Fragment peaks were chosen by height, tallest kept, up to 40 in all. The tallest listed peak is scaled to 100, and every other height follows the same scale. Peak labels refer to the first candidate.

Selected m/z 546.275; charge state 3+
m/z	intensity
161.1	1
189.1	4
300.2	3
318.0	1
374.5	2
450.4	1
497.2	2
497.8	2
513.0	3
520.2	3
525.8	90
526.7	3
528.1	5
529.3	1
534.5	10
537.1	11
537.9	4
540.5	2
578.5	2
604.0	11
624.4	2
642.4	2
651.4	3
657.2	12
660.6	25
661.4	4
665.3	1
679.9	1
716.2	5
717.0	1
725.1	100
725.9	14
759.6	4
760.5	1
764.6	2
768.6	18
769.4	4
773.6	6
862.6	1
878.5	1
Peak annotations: 189.1 -> b2, 300.2 -> b3-H2O, 374.5 -> y6^2+, 497.2 -> y8^2+, 604.0 -> y10^2+, 651.4 -> y11-H2O^2+, 660.6 -> y11^2+, 725.1 -> y12^2+, 768.6 -> y13^2+
Proposed sequence: TSEINVMDTEEIKK
Confidence in the match: 0.99
Other candidates: none found
Mods: none
Theoretical neutral mass: 1635.8026 Da
Bonds covered: 6 of 13
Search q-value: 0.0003
Neutral mass: 1635.803 Da
Order taken from the database: N5-V6, M7-D8, T9-K14

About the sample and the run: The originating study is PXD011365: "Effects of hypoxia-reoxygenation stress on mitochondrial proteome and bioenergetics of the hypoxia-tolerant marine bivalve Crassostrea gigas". Organism(s): Magallana gigas. Conditions of this sample: material: gill mitochondria; extract: phosphoprotein-enriched mitochondrial proteins. Protein digestion was performed with trypsin. Fragment tolerance: 0.5 m/z.